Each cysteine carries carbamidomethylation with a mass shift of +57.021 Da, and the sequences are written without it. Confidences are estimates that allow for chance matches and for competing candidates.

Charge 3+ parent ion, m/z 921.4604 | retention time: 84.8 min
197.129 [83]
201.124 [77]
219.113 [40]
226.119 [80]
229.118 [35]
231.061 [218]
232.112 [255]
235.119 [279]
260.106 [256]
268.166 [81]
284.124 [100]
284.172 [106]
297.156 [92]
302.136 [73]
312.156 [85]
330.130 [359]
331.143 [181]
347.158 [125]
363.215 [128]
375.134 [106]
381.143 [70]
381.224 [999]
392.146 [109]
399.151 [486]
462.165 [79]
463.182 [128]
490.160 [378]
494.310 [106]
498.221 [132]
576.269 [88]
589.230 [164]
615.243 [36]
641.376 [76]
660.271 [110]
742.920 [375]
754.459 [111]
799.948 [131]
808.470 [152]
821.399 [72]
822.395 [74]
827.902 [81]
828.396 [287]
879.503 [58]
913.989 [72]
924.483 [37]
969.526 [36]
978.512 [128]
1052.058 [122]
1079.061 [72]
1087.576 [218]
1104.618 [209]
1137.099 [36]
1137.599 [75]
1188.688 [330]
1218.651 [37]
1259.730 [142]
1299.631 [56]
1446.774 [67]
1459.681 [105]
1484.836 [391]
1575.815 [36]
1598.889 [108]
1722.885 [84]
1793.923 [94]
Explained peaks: y2 (284.172), y3 (381.224), y4 (494.310), y5 (641.376), y6 (754.459), y10 (1188.688), y11 (1259.730), y13 (1484.836), y13²⁺ (742.920), y14 (1598.889), y14²⁺ (799.948), y16²⁺ (913.989), y17²⁺ (978.512), y18²⁺ (1052.058), y19²⁺ (1087.576), y20²⁺ (1137.099), b2 (231.061), b3 (330.130), b4 (490.160), b5 (589.230), b6 (660.271), y3-H2O (363.215), y17-H2O²⁺ (969.526), y19-NH3²⁺ (1079.061), b23-H2O²⁺ (1299.631), a3 (302.136), a4 (462.165), int. DI-CO (201.124), int. AF (219.113), int. PQ (226.119), int. DI (229.118), int. VC-CO (232.112), int. PH (235.119), int. VC (260.106), int. PQA (297.156), int. CVA (331.143), int. DVC (375.134), int. FED (392.146), int. AFED (463.182), y20²⁺ isotope (1137.599)
Rank 1: DDVCVAFEDINPQAPTHVLFIPHK [near certain]
Molecular formula: C125H188N32O37S
Explained intensity: 72%
Source protein: HIT domain protein (MXAN_6566, Q1CY35)
Location: 22-45
Stretches of unproven order: D9-I10, P12-Q13, P15-V18, H23-K24

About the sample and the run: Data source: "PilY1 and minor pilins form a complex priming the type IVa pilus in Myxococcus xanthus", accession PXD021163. Sample from Myxococcus xanthus DK 1622. Conditions of this sample: strain: DK1622 derivative. Proteolysis: trypsin. Instrument: Q Exactive.